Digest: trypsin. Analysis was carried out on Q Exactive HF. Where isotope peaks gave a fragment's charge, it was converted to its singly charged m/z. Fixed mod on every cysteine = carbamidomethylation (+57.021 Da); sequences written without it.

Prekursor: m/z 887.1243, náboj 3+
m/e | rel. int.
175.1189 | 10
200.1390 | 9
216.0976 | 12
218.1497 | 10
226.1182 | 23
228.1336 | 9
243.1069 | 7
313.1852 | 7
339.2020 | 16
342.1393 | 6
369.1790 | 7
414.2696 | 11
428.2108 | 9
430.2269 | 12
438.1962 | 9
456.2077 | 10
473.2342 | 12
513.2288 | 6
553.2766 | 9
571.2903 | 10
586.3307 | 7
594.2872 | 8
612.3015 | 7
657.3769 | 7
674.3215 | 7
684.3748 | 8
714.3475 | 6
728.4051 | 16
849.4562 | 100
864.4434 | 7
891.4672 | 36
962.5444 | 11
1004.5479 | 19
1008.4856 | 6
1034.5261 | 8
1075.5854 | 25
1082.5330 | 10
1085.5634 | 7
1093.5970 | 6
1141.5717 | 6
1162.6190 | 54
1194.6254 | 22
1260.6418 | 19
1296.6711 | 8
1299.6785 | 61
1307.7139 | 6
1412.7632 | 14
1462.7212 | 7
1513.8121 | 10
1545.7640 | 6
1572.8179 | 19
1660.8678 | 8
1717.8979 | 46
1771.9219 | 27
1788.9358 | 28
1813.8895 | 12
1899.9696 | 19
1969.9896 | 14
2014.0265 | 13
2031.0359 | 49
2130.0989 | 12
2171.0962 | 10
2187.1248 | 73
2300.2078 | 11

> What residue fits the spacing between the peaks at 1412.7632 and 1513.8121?
Observed difference: 101.0489. Matching residue: threonine (T). Residue mass: 101.0477.

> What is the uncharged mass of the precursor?
Neutral mass: 2658.351 Da; formula: (m/z − 1.00728) × 3.

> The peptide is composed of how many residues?
It contains 26 residues.

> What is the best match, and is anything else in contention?
GSTNLGVNQAGFTLHSAIYAARPDAK, 0.99

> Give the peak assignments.
2187.1248	y21
1299.6785	y12
1162.6190	y11
2031.0359	y19
1717.8979	y16
891.4672	y8
1788.9358	y17
1771.9219	y17-NH3
1075.5854	y10
1899.9696	y18-NH3
1004.5479	y9
728.4051	y7
1412.7632	y13
2014.0265	y19-NH3
2130.0989	y20
216.0976	int TN
430.2269	y4
473.2342	b5
2300.2078	y22
218.1497	y2
1513.8121	y14
456.2077	b5-NH3
228.1336	int NL
200.1390	y2-H2O
1660.8678	y15
243.1069	int NQ
612.3015	b7-NH3
586.3307	y5
1085.5634	y21-NH3++
342.1393	b4-H2O
513.2288	b6-NH3